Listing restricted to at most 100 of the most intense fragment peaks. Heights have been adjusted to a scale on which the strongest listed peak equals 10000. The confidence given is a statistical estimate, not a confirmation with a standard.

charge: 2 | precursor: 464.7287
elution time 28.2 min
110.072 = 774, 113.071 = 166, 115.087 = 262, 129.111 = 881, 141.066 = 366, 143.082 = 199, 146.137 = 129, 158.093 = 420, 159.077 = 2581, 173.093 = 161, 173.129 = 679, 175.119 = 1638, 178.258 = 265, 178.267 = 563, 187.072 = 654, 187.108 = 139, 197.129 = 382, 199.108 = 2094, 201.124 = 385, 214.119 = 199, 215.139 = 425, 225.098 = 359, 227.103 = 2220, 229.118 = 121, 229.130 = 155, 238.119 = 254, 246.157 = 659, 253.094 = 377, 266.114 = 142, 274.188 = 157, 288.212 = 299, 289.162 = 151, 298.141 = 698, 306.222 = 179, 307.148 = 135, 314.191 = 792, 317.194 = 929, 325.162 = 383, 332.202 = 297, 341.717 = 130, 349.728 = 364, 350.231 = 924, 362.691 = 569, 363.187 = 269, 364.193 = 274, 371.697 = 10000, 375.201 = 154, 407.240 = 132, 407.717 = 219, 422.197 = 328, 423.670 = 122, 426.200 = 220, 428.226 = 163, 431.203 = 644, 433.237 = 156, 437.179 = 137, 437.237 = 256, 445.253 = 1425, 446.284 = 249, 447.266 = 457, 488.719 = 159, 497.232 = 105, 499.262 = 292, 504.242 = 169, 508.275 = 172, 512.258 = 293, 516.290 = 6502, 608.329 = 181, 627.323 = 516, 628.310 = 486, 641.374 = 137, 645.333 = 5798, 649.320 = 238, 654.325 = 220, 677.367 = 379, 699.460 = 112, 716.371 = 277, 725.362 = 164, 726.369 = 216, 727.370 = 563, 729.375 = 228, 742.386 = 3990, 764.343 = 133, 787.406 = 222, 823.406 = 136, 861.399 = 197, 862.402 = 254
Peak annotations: y1 (175.119), y2 (246.157), y3 (317.194), y4 (445.253), y5 (516.290), y6 (645.333), y7 (742.386), y7++ (371.697), b2 (187.072), y1-NH3 (158.093), y2-NH3 (229.130), y4-NH3 (428.226), y5-NH3 (499.262), y6-H2O (627.323), y6-NH3 (628.310), y7-NH3 (725.362), y7-H2O++ (362.691), y7-NH3++ (363.187), b3-H2O (266.114), a2 (159.077), internal-AA-CO (115.087), internal-AA (143.082), internal-PE-CO (199.108), internal-PE (227.103), internal-APE (298.141), internal-PEAQ (426.200)
Proposed peptide: DAPEAQAAR
Certainty: firm, 99%
Lower-ranked matches: none
Mods: none; Intensity explained: 71%; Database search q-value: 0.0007; Protein's organism: Rhizobium etli; Observed mass: 927.443 Da; Order taken from the database: D1-A2

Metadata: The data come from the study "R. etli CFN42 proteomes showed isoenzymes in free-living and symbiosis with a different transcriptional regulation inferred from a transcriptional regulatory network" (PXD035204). Species of origin: Rhizobium etli CFN 42. Experimental condition: strain: CFN42; material: free-living cells; setting: free-living culture; time: 6 h growth; medium: minimal medium with ammonium chloride and succinate. Digestion of the proteins employed trypsin. The instrument was LTQ, and the fragmentation method was HCD.